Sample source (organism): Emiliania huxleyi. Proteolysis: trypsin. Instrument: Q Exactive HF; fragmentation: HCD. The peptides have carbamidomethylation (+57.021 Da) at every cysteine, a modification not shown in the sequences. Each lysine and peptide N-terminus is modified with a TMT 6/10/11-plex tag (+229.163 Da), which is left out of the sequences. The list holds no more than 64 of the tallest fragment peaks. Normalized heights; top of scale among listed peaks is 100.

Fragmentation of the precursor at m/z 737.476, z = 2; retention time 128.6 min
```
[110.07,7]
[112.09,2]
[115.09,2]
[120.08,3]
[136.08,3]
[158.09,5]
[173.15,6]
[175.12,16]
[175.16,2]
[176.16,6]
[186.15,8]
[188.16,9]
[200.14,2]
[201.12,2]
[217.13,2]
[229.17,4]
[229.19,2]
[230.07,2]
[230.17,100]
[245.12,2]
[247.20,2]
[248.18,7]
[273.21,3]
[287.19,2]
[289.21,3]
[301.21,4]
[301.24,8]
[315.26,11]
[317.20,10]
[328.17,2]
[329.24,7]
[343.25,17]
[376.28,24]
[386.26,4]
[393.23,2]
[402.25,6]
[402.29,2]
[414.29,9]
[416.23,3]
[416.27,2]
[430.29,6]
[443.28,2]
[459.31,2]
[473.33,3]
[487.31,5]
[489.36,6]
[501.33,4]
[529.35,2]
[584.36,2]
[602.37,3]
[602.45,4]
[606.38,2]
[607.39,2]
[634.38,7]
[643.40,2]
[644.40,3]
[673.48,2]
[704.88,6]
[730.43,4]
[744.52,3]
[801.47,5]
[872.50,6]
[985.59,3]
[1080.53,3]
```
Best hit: LASTQAALIK
ID confidence: very high, 99%
Other contenders: none found
Modifications: only the fixed ones
Chemical formula: C61[13C]8H122N14[15N]2O18
Backbone bonds with an ion: 9 of 9
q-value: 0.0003
Order not fixed by the main ion series: none
Interpreted peaks:
- 230.17: whole tag
- 315.26: a1
- 343.25: b1
- 376.28: y1
- 414.29: b2
- 473.33: a3
- 489.36: y2
- 501.33: b3
- 584.36: b4-18
- 602.37: b4
- 602.45: y3
- 673.48: y4
- 730.43: b5
- 744.52: y5
- 801.47: b6
- 872.50: b7
- 985.59: b8